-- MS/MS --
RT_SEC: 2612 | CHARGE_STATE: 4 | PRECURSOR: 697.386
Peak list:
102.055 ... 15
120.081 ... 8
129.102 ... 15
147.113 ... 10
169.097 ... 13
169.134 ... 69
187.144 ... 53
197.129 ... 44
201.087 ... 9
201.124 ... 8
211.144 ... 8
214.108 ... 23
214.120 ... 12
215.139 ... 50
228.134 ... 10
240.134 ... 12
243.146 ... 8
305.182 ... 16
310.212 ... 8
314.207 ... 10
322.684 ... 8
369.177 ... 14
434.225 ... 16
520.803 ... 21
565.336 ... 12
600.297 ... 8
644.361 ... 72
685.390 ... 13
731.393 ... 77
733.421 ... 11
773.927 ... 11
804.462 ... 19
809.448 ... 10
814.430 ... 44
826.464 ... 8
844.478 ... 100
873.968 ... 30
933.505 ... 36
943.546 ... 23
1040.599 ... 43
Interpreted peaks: y8 = 844.48 | y7 = 731.39 | y6 = 644.36 | a2 = 187.14 | b2 = 215.14 | b2-H2O = 197.13 | b7 = 814.43 | y10 = 1040.60 | b16^2 = 873.97 | y9 = 943.55 | y10^2 = 520.80 | y3 = 305.18 | y4 = 434.23 | Imm-E = 102.06 | y1-H2O = 129.10 | int(PAAE) = 369.18 | b6 = 685.39 | int(PA) = 169.10 | int(PPKEL) = 565.34 | int(VN) = 214.12 | int(PAA) = 240.13 | b14^2 = 773.93 | b15^2 = 809.45 | b3 = 314.21 | y1 = 147.11 | int(AE) = 201.09 | int(PVL) = 310.21 | int(NK) = 243.15 | int(LS) = 201.12 | y8-H2O = 826.46 | int(LP) = 211.14 | y6^2 = 322.68
Leading candidate: TLVNKEEPPKELPAAEPVLSPLEGTK
Certainty: firm
Formula: C125H208N30O41; Share of listed intensity explained: 81%; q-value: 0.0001; Species: Homo sapiens; Precursor neutral mass: 2785.515 Da

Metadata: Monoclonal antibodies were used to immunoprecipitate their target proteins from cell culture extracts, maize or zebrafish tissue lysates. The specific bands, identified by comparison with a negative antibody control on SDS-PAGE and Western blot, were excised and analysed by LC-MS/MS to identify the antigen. Sample details: material: SDS-PAGE gel band of immunoprecipitate; treatment: immunoprecipitation with monoclonal antibody; extract: antibody pull-down, in-gel digest. Enzyme used for proteolysis: trypsin. MS/MS fragmentation: HCD.